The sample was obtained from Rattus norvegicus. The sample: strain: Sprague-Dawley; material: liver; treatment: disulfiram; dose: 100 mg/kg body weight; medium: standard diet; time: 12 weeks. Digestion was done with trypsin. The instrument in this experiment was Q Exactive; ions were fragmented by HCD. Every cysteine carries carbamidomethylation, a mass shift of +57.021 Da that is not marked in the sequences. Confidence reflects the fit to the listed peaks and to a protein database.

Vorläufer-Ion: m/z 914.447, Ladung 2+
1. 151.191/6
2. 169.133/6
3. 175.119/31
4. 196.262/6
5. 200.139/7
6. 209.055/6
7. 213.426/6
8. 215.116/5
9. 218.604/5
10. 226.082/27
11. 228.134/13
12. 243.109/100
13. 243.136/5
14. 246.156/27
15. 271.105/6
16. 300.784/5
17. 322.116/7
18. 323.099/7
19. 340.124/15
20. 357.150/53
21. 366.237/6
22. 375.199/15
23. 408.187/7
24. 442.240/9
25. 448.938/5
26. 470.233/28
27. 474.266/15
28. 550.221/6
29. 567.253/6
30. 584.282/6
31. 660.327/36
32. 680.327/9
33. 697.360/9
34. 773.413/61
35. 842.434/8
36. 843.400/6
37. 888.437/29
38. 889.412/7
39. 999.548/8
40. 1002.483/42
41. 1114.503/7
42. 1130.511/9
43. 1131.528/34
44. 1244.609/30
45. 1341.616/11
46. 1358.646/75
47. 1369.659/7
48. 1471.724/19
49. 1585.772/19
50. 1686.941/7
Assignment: NQNINLENN[+0.9840]LGEVEAR 99%
Modifications: deamidation on N9
Molecular formula: C74H122N24O30
Calculated monoisotopic mass: 1826.8759 Da
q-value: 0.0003
From protein: Keratin, type I cytoskeletal 18 (Krt18, Q5BJY9)
Fragment annotation: 175.119 y1, 200.139 internal NI-CO, 215.116 a2, 226.082 b2-NH3, 228.134 internal NI, 243.109 b2, 246.156 y2, 340.124 b3-NH3, 357.150 b3, 375.199 y3, 442.240 a4, 470.233 b4, 474.266 y4, 567.253 b5-NH3, 584.282 b5, 660.327 y6, 680.327 b6-NH3, 697.360 b6, 773.413 y7, 888.437 y8, 1002.483 y9, 1114.503 y10-NH3, 1131.528 y10, 1244.609 y11, 1341.616 y12-NH3, 1358.646 y12, 1471.724 y13, 1585.772 y14